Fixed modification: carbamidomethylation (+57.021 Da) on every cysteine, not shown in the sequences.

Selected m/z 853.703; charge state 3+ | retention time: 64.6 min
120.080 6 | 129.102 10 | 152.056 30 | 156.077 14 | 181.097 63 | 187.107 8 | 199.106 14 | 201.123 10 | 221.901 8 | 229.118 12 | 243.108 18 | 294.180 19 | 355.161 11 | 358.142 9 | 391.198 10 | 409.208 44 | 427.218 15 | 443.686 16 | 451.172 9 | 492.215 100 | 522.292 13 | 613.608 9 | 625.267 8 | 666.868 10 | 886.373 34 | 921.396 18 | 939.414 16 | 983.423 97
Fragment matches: 156.077 is y1 +H | 243.108 is y2 +S | 886.373 is y8 | 443.686 is y8^2 | 983.423 is y9 +P | 492.215 is y9^2 | 229.118 is b2 +DL | 427.218 is b4 +PT | 409.208 is b4-H2O | 522.292 is b5-H2O | 201.123 is a2 | 181.097 is int(PT-H2O) | 199.106 is int(PT) | 358.142 is int(PME)
Top hit: DLPTIPGVTS(ph)PSSDEPPMEASQSH
Match confidence: uncertain
Alternatives: DLPTIPGVTSPS(ph)SDEPPMEASQSH - outside chance; DLPTIPGVTSPSS(ph)DEPPMEASQSH - outside chance; DLPTIPGVT(ph)SPSSDEPPMEASQSH - outside chance
Too few site-determining ions to place the modification firmly.
Protein: Eukaryotic translation initiation factor 4E-binding protein 1 (EIF4EBP1, Q13541)
Position in protein: 74-97
Precursor neutral mass: 2558.087 Da

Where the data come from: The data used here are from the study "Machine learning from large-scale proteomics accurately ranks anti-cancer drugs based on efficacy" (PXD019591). The sample was taken from Homo sapiens. Sample details: material: cancer cell line. Enzyme used for proteolysis: trypsin. Run on Q Exactive Plus.